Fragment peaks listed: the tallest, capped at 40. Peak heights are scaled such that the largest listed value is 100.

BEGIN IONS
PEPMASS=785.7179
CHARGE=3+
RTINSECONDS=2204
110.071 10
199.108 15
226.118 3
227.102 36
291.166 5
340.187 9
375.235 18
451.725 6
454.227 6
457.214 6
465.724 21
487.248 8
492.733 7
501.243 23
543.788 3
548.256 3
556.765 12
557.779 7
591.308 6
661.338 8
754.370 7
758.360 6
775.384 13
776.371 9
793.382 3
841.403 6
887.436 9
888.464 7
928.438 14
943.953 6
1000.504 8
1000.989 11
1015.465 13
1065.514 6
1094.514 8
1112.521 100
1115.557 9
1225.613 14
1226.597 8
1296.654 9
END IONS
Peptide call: GAPELNGGPQHALPSSSYTDLSR as its M+1 isotope
Probability: 0.90
Molecular formula: C100H156N30O36
Monoisotopic mass: 2353.1299 Da
Share of listed intensity explained: 66%
Cleavages seen: 13 of 22
Source protein: Peroxisome proliferator-activated receptor delta (PPARD, Q03181)
Location: 25-47
Order not fixed by the main ion series: G1-P3, N6-P9, Q10-H11, T19-D20, L21-R23
Peak annotations:
110.071,imm H
199.108,internal PE-CO
226.118,b3
227.102,internal PE
340.187,internal PEL
375.235,y3
454.227,internal PELN
548.256,y10-NH3^2
556.765,y10^2
591.308,y5
661.338,b14-H2O^2
754.370,y6
793.382,b9
841.403,y7
928.438,y8
943.953,y18^2
1000.504,y19^2
1015.465,y9
1094.514,y10-H2O
1112.521,y10
1225.613,y11
1296.654,y12

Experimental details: Biological source: Homo sapiens. How were the ions fragmented? By HCD.